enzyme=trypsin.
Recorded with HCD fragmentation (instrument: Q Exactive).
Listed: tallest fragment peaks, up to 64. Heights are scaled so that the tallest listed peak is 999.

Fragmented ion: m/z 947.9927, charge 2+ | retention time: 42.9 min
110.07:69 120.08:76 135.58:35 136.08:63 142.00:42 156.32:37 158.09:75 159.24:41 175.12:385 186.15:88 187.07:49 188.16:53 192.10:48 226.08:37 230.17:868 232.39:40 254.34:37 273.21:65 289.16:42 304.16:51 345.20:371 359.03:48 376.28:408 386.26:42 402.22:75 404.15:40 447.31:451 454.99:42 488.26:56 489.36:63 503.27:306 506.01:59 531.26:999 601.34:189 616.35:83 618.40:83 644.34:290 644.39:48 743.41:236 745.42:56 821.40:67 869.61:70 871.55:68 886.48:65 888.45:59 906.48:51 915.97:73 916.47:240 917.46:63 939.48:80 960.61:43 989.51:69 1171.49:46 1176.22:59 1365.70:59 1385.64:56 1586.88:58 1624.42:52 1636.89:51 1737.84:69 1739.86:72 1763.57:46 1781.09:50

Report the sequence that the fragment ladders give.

The precursor at m/z 947.9927 with charge 2+ has a neutral mass of 1893.971 Da.

y ions, from the C-terminus, starting at water plus a proton (19.018):
y1 175.12: +156.10 = R
y2 289.16: +114.04 = N
y4 488.26: +199.10 = possibly A + Q
y5 601.34: +113.08 = L/I
y? 888.45: +287.11 = possibly T + W
y? 989.51: +101.06 = T
Subtract the last y ion from the whole peptide (MH+): 905.47 = a stretch that the mass alone does not identify

b series, N-terminal residue first, counted from a proton (1.007):
b1 345.20: +344.19 = D with the terminal +229.16
b2 402.22: +57.02 = G
b3 531.26: +129.04 = E
b4 644.34: +113.08 = L/I
b5 743.41: +99.07 = V
b6 906.48: +163.07 = Y

Putting the steps together: [TMT6plex]-DGELVYT<287.11>L<199.10>NR. This is not a full sequence. I and L are not distinguished.

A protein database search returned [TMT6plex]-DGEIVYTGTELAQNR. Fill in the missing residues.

- GTE: calculated 287.112, observed 287.11
- AQ: calculated 199.096, observed 199.10
Whole peptide: calculated 1893.964 Da, measured 1893.971.

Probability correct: 0.99
Peak assignments: 531.26: b3; 230.17: intact tag; 175.12: y1; 345.20: b1; 503.27: a3; 644.34: b4; 743.41: b5; 601.34: y5; 616.35: a4; 939.48: precursor-NH3(2+); 402.22: b2; 158.09: y1-NH3; 989.51: y9; 136.08: immonium Y; 888.45: y8; 488.26: y4; 906.48: b6; 187.07: int. GE; 289.16: y2